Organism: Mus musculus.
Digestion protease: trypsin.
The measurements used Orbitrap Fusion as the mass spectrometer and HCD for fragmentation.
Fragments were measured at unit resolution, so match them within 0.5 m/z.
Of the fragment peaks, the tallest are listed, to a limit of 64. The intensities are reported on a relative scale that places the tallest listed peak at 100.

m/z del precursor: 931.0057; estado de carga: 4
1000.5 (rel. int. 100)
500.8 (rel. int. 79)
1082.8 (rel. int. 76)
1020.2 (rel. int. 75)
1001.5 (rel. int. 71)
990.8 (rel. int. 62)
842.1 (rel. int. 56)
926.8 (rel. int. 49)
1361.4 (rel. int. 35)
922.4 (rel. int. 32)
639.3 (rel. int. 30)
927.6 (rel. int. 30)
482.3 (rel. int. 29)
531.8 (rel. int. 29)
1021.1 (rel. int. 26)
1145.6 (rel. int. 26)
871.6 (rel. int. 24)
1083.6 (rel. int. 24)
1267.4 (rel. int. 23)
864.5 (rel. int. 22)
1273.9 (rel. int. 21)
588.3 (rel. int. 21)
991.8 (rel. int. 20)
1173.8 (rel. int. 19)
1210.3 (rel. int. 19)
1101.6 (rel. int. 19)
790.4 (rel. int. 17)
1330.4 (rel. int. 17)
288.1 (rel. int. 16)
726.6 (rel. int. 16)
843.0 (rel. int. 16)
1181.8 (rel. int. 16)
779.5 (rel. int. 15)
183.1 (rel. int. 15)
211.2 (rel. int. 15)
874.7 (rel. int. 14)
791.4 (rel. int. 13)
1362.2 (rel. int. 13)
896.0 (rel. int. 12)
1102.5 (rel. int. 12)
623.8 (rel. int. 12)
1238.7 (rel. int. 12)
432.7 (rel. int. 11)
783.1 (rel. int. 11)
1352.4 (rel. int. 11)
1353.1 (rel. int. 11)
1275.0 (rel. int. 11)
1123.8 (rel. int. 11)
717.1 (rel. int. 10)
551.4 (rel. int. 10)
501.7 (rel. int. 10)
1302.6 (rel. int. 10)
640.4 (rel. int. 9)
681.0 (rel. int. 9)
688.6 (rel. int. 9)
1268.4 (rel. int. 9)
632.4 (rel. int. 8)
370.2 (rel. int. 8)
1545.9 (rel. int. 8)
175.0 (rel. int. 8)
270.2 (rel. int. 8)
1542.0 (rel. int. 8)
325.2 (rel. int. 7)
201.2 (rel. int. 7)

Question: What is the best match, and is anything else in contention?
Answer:
1) RASAGPVPGAVVIAEGLHPSLPSPTGNSTPLGTSKEIR - 99%

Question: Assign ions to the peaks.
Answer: y1 (175.0); y2-H2O (270.2); y2 (288.1); b10++ (432.7); b11++ (482.3); y9++ (500.8); b12++ (531.8); y10++ (551.4); b13++ or b19-H2O+++ (588.3); b14++ (623.8); y5 (632.4); b7 (639.3); b7 M+1 (640.4); b15++ (688.6); b16++ (717.1); y15++ (779.5); y7 (790.4); b18++ (842.1); b10 (864.5); y17++ (871.6); p-H2O++++ (926.8); b21++ (990.8); y9 (1000.5); y9 M+1 (1001.5); y20++ (1020.2); b23++ (1082.8); y10 (1101.6); y10 M+1 (1102.5); y22++ or b36+++ (1145.6); y23++ (1173.8); b25++ (1181.8); b26++ (1210.3); b27++ (1267.4); y25++ (1273.9); y12 (1302.6); y26++ (1330.4); b29-H2O++ (1352.4); b29++ (1361.4); y31++ (1542.0); b17 (1545.9)

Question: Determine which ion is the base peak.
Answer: Peak at m/z 1000.5, assigned y9: the last 9 residues (PLGTSKEIR), charge 1+.

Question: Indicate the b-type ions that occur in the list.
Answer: b7, b10, b11, b12, b14, b15, b16, b17, b18, b21, b23, b25, b26, b27 and b29.